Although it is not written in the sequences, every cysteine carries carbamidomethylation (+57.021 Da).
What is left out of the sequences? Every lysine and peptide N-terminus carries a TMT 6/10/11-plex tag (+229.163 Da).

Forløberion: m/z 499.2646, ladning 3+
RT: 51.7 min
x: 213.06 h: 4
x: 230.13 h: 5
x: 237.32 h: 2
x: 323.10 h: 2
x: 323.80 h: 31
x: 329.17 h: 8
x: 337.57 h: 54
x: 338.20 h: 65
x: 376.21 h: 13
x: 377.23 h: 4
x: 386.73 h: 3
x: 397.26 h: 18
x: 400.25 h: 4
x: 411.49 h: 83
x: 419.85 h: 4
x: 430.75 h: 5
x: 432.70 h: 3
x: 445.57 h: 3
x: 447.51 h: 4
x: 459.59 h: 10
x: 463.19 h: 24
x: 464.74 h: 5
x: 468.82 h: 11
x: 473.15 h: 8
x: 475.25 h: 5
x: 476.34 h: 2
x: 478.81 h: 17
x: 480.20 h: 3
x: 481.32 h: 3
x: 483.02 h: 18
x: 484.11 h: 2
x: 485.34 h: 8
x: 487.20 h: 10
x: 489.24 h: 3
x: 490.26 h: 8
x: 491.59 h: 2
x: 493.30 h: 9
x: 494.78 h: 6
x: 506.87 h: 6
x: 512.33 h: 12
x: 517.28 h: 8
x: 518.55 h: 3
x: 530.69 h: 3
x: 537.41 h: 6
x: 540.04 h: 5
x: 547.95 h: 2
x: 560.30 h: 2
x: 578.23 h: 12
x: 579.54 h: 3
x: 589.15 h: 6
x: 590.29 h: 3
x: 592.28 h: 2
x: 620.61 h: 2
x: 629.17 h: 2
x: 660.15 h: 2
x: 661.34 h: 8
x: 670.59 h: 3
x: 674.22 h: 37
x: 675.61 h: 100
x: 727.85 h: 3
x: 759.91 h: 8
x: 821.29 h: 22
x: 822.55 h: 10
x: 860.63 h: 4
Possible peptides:
#1 CFHFPDSK | 98%
Modified residues: only the fixed ones
Calculated monoisotopic mass: 1494.7695 Da
Error: +1.6 ppm
Share of listed intensity explained: 47%
Cleavages seen: 6 of 7
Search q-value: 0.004
Source protein: Intermembrane lipid transfer protein VPS13C (Vps13c, Q8BX70)
Annotation:
- 411.49: b4^2+ or y5^2+
- 338.20: y4^2+
- 337.57: b3^2+
- 674.22: b3
- 463.19: y2
- 821.29: b4
- 376.21: y1
- 578.23: y3
- 459.59: b5^2+
- 493.30: parent-H2O^3+
- 517.28: b6^2+
- 377.23: y1 iso1
- 480.20: y6^2+

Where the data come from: Species listed for the study: Homo sapiens and Mus musculus. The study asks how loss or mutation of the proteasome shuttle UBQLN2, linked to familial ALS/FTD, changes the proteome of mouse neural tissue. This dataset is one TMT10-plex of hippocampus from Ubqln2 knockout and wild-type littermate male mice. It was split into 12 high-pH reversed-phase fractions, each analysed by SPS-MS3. Conditions of this sample: material: hippocampus; tmt channels: Ubqln2 knockout and wild type littermates mixed; method: TMT10-plex SPS-MS3, Orbitrap Fusion; fraction: 1. Digested with trypsin. Fragmentation technique: CID. MS2 resolution: low (0.5 m/z tolerance).